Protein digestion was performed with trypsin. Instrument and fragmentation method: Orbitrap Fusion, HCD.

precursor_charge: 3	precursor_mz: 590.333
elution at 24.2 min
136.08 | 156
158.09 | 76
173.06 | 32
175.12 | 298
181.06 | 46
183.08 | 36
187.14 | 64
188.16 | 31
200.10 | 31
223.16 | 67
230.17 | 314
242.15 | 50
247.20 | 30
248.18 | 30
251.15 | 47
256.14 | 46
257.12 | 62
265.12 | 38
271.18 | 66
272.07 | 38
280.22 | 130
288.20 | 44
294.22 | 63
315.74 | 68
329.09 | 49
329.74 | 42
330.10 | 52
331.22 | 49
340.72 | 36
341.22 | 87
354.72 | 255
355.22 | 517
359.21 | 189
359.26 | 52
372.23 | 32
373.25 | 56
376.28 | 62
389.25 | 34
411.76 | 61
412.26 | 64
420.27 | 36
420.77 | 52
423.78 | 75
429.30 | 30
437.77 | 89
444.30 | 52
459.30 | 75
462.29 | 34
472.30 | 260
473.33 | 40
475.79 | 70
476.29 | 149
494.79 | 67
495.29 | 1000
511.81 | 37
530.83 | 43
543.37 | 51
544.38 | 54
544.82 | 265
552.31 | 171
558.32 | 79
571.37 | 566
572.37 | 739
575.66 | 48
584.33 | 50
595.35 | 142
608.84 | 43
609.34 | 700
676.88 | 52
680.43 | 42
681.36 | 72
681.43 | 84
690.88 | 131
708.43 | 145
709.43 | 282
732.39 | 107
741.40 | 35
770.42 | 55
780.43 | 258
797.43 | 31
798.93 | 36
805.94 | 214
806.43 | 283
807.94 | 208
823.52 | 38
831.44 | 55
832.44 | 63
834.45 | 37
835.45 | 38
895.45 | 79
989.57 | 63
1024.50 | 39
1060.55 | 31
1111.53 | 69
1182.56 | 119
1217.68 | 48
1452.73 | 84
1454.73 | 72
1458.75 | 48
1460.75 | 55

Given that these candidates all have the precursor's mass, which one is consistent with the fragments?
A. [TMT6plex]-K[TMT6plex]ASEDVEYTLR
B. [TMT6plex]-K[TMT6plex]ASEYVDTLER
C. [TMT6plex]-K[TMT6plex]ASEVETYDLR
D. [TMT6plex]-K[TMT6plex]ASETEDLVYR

The answer is A.

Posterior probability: 0.99
Annotated peaks: y1 = 175.12 | y2 = 288.20 | y3 = 389.25 | y4 = 552.31 | y5 = 681.36 | y6 = 780.43 | y7 = 895.45 | y8 = 1024.50 | y9 = 1111.53 | y10 = 1182.56 | b1++ = 294.22 | b2++ = 329.74 | b3++ = 373.25 | b4++ = 437.77 | b5 = 989.57 | b5++ = 495.29 | b6++ = 544.82 | b7 = 1217.68 | b7++ = 609.34 | b8++ = 690.88 | b9++ = 741.40 | y1-NH3 = 158.09 | y2-NH3 = 271.18 | y3-NH3 = 372.23 | b9-H2O++ = 732.39 | p-H2O+++ = 584.33 | Y immonium = 136.08 | intact tag = 230.17